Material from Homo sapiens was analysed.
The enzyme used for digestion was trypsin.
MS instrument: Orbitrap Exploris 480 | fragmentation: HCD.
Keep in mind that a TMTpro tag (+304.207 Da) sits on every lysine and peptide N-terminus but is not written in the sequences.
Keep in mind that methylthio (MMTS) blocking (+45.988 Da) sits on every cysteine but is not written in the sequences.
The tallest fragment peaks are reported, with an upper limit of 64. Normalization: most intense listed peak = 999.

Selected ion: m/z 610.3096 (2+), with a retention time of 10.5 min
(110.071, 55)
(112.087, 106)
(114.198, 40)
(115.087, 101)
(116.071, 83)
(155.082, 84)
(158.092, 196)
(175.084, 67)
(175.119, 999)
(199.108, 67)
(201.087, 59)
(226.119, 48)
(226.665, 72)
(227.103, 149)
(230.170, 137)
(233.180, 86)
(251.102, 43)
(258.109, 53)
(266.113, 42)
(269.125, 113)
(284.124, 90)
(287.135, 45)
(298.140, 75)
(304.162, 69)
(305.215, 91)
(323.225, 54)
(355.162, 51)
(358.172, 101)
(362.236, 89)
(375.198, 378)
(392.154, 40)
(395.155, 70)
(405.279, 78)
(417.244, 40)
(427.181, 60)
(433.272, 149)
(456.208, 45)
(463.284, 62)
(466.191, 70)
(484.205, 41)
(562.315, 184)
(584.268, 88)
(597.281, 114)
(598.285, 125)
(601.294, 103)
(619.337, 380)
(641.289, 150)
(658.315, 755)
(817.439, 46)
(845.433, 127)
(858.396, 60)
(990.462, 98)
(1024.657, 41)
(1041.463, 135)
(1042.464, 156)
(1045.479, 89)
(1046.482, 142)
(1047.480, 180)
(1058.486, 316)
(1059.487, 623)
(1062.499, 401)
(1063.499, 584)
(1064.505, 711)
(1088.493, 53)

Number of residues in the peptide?
Residues: 9.

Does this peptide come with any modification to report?
None to report.

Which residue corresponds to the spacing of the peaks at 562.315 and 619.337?
The difference is 57.022, which corresponds to glycine (G), residue mass 57.021.

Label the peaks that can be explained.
{"112.087": "Imm-R-17", "158.092": "y1-17", "175.119": "y1", "258.109": "internal AEG", "266.113": "internal EGP-18", "284.124": "internal EGP", "287.135": "y2-17", "298.140": "internal PEA", "304.162": "y2", "305.215": "cleaved tag", "355.162": "internal AEGP", "358.172": "y3-17", "362.236": "b1", "375.198": "y3", "405.279": "a2", "427.181": "internal PEAE", "433.272": "b2", "562.315": "b3", "584.268": "y5-17", "601.294": "y5", "619.337": "b4", "641.289": "y6-17", "658.315": "y6", "817.439": "a6", "845.433": "b6", "858.396": "y8"}

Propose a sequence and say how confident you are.
GAEGPEAER
Confidence: very high
Other candidates: none found

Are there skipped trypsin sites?
No.